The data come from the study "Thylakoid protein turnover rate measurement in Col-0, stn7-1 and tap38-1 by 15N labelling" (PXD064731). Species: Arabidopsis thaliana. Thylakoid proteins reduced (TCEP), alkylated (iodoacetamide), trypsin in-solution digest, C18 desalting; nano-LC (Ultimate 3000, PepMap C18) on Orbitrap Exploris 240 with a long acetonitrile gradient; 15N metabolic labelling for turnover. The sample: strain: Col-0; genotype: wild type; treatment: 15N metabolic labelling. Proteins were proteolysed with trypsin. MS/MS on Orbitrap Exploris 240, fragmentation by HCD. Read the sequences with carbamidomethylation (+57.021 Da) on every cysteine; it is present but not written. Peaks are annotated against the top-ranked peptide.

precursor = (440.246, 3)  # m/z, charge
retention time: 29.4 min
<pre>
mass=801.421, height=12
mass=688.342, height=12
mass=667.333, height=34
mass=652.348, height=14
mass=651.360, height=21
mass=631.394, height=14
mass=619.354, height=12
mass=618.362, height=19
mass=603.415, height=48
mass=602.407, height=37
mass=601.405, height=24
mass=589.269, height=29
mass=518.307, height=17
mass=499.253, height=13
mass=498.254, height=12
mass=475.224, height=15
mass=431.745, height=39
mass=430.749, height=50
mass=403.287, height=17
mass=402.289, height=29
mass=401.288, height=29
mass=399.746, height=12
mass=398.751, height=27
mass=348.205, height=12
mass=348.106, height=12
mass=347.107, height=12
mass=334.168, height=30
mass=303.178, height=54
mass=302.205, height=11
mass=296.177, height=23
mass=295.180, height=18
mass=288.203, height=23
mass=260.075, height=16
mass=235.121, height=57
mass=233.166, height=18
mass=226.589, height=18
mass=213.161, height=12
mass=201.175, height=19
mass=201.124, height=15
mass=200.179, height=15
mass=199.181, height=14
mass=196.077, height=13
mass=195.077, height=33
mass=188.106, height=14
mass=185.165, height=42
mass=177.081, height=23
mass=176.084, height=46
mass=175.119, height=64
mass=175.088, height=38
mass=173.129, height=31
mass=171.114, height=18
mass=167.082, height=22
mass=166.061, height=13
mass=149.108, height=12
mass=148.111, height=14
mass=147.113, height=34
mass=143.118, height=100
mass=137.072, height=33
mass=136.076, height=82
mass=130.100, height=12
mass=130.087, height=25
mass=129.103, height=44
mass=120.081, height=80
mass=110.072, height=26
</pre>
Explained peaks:
ion	m/z
y1 +R	175.119
y2 +Q	303.178
y4 +GD	475.224
y5 +N	589.269
y6 +V	688.342
y7 +I	801.421
b2 +GL	171.114
b5 +PHL	518.307
b6 +I	631.394
a2	143.118
int. LPH	348.205
Imm-H	110.072
Top hit: GLPHLIVNGDQR
Probability correct: 99%
Theoretical neutral mass: 1317.7153 Da; Explained intensity: 21%; Bond coverage: 7 of 11; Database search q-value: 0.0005; Order not fixed by the main ion series: G1-L2, P3-L5, G9-D10